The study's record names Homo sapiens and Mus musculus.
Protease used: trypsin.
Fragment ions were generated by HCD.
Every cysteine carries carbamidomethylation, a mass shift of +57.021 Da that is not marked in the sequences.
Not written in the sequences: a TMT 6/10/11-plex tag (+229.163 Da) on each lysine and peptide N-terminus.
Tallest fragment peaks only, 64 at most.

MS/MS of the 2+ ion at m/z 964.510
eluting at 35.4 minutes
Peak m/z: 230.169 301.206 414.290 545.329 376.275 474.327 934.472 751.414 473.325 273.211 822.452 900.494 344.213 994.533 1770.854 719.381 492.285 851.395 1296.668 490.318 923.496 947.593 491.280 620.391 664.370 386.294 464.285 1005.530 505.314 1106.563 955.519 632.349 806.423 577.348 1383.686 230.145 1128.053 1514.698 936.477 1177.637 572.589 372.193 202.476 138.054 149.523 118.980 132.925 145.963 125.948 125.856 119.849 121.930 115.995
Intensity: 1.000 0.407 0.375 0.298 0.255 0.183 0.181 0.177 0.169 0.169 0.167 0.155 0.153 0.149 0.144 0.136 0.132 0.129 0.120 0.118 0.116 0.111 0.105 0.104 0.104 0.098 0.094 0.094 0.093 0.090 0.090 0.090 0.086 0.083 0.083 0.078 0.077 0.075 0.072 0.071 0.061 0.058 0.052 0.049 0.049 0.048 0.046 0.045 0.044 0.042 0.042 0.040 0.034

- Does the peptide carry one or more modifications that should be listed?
  The answer is no.

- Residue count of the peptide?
  It contains 15 residues.

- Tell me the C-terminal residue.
  K (lysine).

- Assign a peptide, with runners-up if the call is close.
  ALMSSSQATASSSNK - confident

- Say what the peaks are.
  230.169: whole tag, 273.211: a1, 301.206: b1, 376.275: y1, 386.294: a2, 414.290: b2, 490.318: y2, 545.329: b3, 577.348: y3, 751.414: y5, 806.423: b6, 822.452: y6, 923.496: y7, 934.472: b7, 994.533: y8, 1005.530: b8, 1106.563: b9, 1296.668: y11, 1383.686: y12

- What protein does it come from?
  Proteasome adapter and scaffold protein ECM29 (Ecpas, Q6PDI5, Mus musculus), residues 627 to 641.

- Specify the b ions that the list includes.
  b1, b2, b3, b6, b7, b8 and b9.

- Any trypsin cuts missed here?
  The peptide contains none.